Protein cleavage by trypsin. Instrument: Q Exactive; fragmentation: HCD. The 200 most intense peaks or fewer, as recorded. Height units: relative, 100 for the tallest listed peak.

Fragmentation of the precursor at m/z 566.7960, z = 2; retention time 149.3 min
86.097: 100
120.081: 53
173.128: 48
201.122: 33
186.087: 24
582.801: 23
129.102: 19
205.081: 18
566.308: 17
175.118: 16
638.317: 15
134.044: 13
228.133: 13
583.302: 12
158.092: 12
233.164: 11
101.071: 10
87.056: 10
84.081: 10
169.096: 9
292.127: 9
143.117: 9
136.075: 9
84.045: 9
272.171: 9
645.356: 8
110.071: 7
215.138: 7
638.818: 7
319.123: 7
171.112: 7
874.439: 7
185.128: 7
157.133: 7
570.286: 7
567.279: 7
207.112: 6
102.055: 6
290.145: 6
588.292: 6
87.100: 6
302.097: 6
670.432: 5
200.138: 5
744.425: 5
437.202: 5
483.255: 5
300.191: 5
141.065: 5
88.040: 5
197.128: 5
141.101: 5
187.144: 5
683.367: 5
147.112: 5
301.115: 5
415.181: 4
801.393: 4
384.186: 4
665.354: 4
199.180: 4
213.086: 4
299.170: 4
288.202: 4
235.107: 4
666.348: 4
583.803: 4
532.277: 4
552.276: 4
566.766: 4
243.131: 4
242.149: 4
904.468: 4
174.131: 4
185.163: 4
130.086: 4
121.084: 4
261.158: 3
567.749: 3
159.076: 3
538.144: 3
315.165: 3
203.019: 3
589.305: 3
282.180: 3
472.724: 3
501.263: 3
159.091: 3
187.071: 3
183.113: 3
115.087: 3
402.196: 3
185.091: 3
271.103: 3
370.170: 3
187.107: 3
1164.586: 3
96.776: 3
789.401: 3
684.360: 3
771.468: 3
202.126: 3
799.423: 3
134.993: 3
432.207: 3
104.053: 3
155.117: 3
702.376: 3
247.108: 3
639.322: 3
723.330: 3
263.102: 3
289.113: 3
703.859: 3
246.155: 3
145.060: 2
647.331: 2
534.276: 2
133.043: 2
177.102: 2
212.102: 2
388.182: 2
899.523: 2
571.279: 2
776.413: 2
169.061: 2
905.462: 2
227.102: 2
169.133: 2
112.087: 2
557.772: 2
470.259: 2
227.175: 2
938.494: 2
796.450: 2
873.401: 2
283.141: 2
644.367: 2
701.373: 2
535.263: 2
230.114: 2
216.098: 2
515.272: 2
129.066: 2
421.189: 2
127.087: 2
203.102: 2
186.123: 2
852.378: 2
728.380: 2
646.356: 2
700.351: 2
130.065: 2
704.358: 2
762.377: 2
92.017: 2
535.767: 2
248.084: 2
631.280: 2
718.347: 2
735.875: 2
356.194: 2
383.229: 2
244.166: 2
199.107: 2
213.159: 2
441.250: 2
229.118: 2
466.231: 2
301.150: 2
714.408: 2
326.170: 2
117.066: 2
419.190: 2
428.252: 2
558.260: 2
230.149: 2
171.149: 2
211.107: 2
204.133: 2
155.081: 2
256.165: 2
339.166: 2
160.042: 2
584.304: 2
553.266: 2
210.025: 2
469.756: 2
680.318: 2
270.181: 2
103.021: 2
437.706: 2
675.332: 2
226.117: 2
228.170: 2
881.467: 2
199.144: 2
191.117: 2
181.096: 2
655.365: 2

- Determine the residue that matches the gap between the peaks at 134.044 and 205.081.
  The match is alanine (A): gap 71.037, residue mass 71.037.

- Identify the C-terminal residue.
  Aspartate, D.

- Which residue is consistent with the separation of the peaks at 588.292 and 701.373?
  Delta = 113.081; match: leucine or isoleucine (L/I) (residue mass 113.084).

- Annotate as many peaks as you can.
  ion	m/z
imm(L/I)	86.097
imm(N)	87.056
imm(L/I) 13C	87.100
imm(D)	88.040
y1	134.044
a2	173.128
a2 13C	174.131
b2-H2O	183.113
y2-H2O	187.071
b2	201.122
b2 13C	202.126
y2	205.081
int(SNS-H2O)	271.103
b3-H2O	282.180
int(VSN-H2O)	283.141
int(SNS)	289.113
int(INA)	299.170
b3	300.191
y3-H2O	301.115
int(VSN)	301.150
y3-NH3	302.097
int(NSI)	315.165
y3	319.123
int(VSNS)	388.182
int(SNSI)	402.196
y4-NH3	415.181
int(NSII)	428.252
y4	432.207
b5-H2O	483.255
b5	501.263
b6-H2O	570.286
b6	588.292
b7-H2O	683.367
b7-NH3	684.360
b7	701.373
b8-H2O	796.450

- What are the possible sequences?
  SIVSNSIINAD
Probability: 99%
Also possible: nothing close